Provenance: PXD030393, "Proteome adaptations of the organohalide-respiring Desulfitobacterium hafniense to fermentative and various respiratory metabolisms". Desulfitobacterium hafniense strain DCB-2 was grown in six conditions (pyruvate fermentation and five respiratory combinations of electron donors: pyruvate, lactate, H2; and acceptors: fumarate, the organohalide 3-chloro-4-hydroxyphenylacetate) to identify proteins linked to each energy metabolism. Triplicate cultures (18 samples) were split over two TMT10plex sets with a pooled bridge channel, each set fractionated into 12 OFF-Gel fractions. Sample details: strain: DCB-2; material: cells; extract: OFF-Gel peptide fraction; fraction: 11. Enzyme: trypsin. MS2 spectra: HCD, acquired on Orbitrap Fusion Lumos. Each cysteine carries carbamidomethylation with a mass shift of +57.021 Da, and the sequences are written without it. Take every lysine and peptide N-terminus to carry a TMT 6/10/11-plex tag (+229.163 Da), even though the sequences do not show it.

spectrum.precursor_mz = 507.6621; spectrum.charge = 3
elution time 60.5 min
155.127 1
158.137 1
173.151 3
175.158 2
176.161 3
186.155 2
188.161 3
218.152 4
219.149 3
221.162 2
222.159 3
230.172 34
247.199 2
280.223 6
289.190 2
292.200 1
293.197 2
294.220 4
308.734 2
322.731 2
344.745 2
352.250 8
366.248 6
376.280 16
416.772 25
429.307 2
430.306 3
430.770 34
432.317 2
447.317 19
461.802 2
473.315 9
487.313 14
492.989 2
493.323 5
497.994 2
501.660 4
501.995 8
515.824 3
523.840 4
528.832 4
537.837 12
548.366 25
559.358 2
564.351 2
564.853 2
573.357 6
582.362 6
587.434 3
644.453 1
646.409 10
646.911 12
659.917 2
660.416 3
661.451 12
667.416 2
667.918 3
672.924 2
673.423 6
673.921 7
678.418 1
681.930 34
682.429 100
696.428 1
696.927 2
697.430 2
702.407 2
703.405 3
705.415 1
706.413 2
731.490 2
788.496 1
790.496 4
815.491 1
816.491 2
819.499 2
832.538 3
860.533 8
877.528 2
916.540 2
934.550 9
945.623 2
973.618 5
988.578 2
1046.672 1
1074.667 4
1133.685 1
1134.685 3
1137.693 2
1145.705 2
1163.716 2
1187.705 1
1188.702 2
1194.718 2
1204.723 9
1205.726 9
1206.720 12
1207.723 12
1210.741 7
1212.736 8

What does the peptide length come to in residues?
8 residues.

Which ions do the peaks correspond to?
230.172 → intact tag
294.220 → b1(2+)
322.731 → b2(2+)
366.248 → b3(2+)
376.280 → y1
429.307 → y2-18
430.770 → b4(2+)
447.317 → y2
487.313 → b5(2+)
501.660 → p-18(3+)
528.832 → b6-18(2+)
537.837 → b6(2+)
548.366 → y3
564.351 → b7-18(2+)
564.853 → b7-18(2+) M+1
573.357 → b7(2+)
587.434 → b1
644.453 → b2
661.451 → y4
731.490 → b3
790.496 → y5
832.538 → a4
860.533 → b4
877.528 → y6
916.540 → y7-18
934.550 → y7
945.623 → a5
973.618 → b5
1046.672 → a6
1074.667 → b6
1145.705 → b7

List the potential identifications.
KGSELTAK (99%)